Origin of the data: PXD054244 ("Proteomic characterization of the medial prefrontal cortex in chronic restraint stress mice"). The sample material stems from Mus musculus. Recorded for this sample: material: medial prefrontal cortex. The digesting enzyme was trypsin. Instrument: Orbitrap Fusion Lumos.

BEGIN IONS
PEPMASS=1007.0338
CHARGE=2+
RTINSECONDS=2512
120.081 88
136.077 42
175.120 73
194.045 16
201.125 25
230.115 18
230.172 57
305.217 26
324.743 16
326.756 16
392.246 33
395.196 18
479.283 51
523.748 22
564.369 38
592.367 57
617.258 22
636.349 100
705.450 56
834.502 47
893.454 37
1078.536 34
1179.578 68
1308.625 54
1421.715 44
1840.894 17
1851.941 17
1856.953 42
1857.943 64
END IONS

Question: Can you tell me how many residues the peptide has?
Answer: The peptide is 17 residues long.

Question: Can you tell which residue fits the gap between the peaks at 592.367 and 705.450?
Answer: The spacing of 113.083 matches leucine or isoleucine (L/I), whose residue mass is 113.084.

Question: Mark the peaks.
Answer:
120.081,imm F
175.120,y1
201.125,SL internal
305.217,tag ion
392.246,b1
479.283,b2
564.369,a3
592.367,b3
636.349,y6
705.450,b4
834.502,b5
893.454,y9
1078.536,y11
1179.578,y12
1308.625,y13
1421.715,y14

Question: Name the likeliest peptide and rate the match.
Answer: [+304.2071]-SSLIETGQGAEGGFSLR (secure)

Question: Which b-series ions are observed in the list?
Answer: b1, b2, b3, b4 and b5.

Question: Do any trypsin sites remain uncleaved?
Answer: No missed cleavages.

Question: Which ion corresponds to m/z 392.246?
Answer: mz=392.246; ion=b1; description=the first residue (S), charge 1+